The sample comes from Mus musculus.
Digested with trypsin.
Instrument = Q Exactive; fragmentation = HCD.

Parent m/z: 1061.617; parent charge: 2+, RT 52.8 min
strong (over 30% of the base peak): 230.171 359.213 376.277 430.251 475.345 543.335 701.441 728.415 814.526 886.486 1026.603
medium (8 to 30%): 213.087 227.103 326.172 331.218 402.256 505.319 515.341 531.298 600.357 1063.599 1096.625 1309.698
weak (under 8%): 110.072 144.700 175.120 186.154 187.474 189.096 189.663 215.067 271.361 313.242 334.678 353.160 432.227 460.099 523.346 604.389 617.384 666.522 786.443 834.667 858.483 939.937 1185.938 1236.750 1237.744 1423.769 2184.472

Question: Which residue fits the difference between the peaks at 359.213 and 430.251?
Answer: A difference of 71.038 is observed; it matches alanine (A), residue mass 71.037.

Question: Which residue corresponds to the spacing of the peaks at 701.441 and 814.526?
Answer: The difference is 113.085, which corresponds to leucine or isoleucine (L/I), residue mass 113.084.

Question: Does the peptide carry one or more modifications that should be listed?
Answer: Yes, it has a TMT 6/10/11-plex tag on the N-terminus and a TMT 6/10/11-plex tag on K16.

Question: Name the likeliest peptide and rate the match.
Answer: [TMT6plex]-EAIGQGTPIPDLPEVK[TMT6plex]
Reliability: confident
Other possibilities: none in contention

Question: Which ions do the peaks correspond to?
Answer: y1+ (376.277), whole tag (230.171), y4+ (701.441), b2+ (430.251), b1+ (359.213), y7+ (1026.603), y2+ (475.345), b3+ (543.335), y5+ (814.526), b7+ (886.486), b5+ (728.415), a1+ (331.218), b4+ (600.357), a2+ (402.256), internal PD (213.087), internal PE (227.103), internal IPD (326.172), a3+ (515.341), b9+ (1096.625), y3+ (604.389), y9+ M+1 (1237.744), y9+ (1236.750)

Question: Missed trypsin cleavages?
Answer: It has none.